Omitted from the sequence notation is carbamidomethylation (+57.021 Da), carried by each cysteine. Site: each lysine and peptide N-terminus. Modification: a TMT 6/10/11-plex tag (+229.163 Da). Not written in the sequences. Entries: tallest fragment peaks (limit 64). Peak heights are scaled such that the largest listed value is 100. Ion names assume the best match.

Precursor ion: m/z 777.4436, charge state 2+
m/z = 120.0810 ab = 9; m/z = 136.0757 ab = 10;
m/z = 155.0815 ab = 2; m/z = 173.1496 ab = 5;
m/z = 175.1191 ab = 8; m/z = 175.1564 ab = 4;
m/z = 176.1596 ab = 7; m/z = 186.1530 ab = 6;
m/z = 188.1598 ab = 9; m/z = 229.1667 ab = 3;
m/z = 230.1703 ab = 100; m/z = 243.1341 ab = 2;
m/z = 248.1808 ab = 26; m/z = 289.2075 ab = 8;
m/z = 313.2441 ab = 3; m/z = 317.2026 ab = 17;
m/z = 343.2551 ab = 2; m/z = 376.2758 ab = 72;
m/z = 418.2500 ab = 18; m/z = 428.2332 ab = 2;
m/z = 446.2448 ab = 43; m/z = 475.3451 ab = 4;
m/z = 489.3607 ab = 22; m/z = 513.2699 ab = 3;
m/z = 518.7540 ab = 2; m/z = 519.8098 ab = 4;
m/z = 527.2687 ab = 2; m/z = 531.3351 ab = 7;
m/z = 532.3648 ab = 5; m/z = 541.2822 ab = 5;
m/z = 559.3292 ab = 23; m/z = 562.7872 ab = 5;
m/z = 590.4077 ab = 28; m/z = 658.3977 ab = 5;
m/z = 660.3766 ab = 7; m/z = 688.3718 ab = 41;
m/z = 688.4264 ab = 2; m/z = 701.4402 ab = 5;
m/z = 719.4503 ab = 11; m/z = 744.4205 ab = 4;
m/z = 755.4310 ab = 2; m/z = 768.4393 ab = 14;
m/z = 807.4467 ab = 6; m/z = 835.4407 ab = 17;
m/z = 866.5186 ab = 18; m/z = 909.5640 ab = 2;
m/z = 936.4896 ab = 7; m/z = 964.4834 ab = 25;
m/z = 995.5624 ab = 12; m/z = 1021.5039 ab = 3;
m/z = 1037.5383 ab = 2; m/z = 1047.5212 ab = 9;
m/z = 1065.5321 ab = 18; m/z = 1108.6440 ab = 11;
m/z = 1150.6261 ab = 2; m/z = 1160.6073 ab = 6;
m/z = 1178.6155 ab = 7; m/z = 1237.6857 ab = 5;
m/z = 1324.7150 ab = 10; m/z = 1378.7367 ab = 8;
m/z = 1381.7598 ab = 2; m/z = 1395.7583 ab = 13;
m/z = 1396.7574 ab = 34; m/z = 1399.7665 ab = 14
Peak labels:
  120.0810 imm(F)
  230.1703 intact tag
  243.1341 internal EL
  289.2075 a1
  317.2026 b1
  376.2758 y1
  418.2500 a2
  428.2332 b2-H2O
  446.2448 b2
  489.3607 y2
  531.3351 a3
  559.3292 b3
  590.4077 y3
  660.3766 a4
  688.3718 b4
  701.4402 y4-H2O
  719.4503 y4
  768.4393 parent-H2O(2+)
  807.4467 a5
  835.4407 b5
  866.5186 y5
  936.4896 a6
  964.4834 b6
  995.5624 y6
  1037.5383 a7
  1047.5212 b7-H2O
  1065.5321 b7
  1108.6440 y7
  1150.6261 a8
  1160.6073 b8-H2O
  1178.6155 b8
  1237.6857 y8
Plausible peptides:
1. SELEFETLK - very strong, 99%
Molecular formula: C65[13C]8H118N12[15N]2O22 | Matched intensity: 73% | Cleavages seen: 8 of 8 | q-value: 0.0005 | Protein's organism: Homo sapiens | Precursor neutral mass: 1552.873 Da | Order taken from the database: none

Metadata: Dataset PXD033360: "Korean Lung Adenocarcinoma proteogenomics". Source organism: Homo sapiens. Experimental condition: material: lung tissue; clinical group: never-smoker lung adenocarcinoma without EGFR or ALK alteration; extract: tryptic peptides, high-pH reversed-phase fraction, global proteome; fraction: 7. The digest was prepared with trypsin. The mass spectrometer used was Q Exactive, with HCD as the fragmentation method.